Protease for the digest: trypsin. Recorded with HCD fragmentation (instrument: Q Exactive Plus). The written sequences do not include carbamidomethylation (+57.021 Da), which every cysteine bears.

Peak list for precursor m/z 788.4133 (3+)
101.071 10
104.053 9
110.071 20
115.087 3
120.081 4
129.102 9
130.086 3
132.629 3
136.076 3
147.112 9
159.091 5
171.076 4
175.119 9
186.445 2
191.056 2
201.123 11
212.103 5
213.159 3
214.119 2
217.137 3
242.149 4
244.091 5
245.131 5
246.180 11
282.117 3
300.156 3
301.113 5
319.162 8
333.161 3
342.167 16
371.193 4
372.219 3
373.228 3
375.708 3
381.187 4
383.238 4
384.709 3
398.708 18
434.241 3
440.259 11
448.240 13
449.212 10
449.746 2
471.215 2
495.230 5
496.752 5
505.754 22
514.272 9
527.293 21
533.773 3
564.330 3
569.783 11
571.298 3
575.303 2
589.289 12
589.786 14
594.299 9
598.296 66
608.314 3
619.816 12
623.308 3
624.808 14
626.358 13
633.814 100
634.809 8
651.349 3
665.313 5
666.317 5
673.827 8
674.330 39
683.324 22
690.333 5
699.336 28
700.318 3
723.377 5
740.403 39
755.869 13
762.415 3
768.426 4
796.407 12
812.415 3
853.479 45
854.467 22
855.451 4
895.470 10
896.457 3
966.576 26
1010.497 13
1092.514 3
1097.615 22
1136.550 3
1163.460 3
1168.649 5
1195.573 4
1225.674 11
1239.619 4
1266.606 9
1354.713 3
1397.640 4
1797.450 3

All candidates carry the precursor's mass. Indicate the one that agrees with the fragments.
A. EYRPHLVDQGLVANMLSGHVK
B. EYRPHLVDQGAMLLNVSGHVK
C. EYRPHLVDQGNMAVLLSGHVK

Answer: B, EYRPHLVDQGAMLLNVSGHVK. b and y ions matched: 19 for A, 30 for B and 19 for C.

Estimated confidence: 99%
Fragment annotation: [(101.071, "imm(Q)"), (104.053, "imm(M)"), (110.071, "imm(H)"), (129.102, "y1-H2O"), (130.086, "y1-NH3"), (136.076, "imm(Y)"), (147.112, "y1"), (213.159, "internal-LV"), (214.119, "internal-NV"), (217.137, "internal-ML-CO"), (244.091, "internal-DQ"), (245.131, "internal-ML"), (246.180, "y2"), (282.117, "internal-SGH"), (301.113, "internal-DQG"), (333.161, "b5-H2O++"), (342.167, "b5++"), (381.187, "internal-VSGH"), (383.238, "y3"), (398.708, "b6++"), (440.259, "y4"), (448.240, "b7++"), (449.212, "b3"), (496.752, "b8-H2O++"), (505.754, "b8++"), (527.293, "y5"), (569.783, "b9++"), (589.289, "b10-H2O++"), (589.786, "b10-NH3++"), (598.296, "b10++"), (624.808, "b11-H2O++"), (626.358, "y6"), (633.814, "b11++"), (665.313, "b5-H2O"), (683.324, "b5"), (690.333, "b12-H2O++"), (699.336, "b12++"), (723.377, "y7-NH3"), (740.403, "y7"), (755.869, "b13++"), (796.407, "b6"), (812.415, "b14++"), (853.479, "y8"), (895.470, "b7"), (966.576, "y9"), (1010.497, "b8"), (1097.615, "y10"), (1168.649, "y11"), (1195.573, "b10"), (1225.674, "y12"), (1266.606, "b11"), (1397.640, "b12")]